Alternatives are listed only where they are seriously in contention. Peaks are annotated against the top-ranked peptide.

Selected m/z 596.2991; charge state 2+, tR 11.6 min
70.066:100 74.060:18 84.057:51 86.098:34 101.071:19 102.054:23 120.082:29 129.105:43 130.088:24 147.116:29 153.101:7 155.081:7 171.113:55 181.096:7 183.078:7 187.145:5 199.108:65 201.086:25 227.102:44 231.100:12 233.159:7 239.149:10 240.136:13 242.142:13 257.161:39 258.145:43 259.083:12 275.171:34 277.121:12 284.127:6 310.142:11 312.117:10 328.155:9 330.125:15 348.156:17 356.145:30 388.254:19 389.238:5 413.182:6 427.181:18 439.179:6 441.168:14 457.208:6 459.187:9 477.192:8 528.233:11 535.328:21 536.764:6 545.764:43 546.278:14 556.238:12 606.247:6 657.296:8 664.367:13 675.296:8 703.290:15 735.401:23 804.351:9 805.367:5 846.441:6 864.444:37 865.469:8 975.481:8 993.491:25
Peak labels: y1 +K (147.116); y2 +Q (275.171); y3 +I (388.254); y4 +F (535.328); y5 +E (664.367); y6 +A (735.401); y7 +E (864.444); y8 +E (993.491); y9 2+ +P (545.764); b2 +TP (199.108); b3 +E (328.155); b4 +E (457.208); b5 +A (528.233); b7 +EF (804.351); y1-H2O (129.105); y1-NH3 (130.088); y2-H2O (257.161); y2-NH3 (258.145); y7-H2O (846.441); y8-H2O (975.481); y9-H2O 2+ (536.764); b2-H2O (181.096); b3-H2O (310.142); b4-H2O (439.179); a1 (74.060); a2 (171.113); int. EA-H2O (183.078); int. EA (201.086); int. PE (227.102); int. EF (277.121); int. EEA-H2O (312.117); int. EEA (330.125); int. AEF (348.156); int. PEE (356.145); int. PEEA (427.181); int. EAEF (477.192); int. PEEAEF (703.290); imm P (70.066); imm L/I (86.098); imm Q (101.071); imm E (102.054); imm F (120.082); b7 isotope (805.367)
Putative IDs:
1. TPEEAEFIQK (confidence 0.99)
Modified residues: none; Elemental formula: C53H82N12O19; Theoretical neutral mass: 1190.5819 Da; Error: +1.4 ppm; Backbone bonds with an ion: 9 of 9; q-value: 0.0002; Source protein: Cilia- and flagella-associated protein 251-like isoform X1 (LOC113218548, A0A7M7MT41); Position in protein: 61-70; Species: Apis mellifera; Cleavage: one end was not made by the enzyme

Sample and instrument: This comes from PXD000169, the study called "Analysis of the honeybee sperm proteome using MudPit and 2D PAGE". Source organism: Apis mellifera. Recorded for this sample: material: sperm; time: adult male, 2-3 weeks after emergence; method: MudPIT, strong cation exchange then C18, Agilent QTOF. The digest was prepared with trypsin.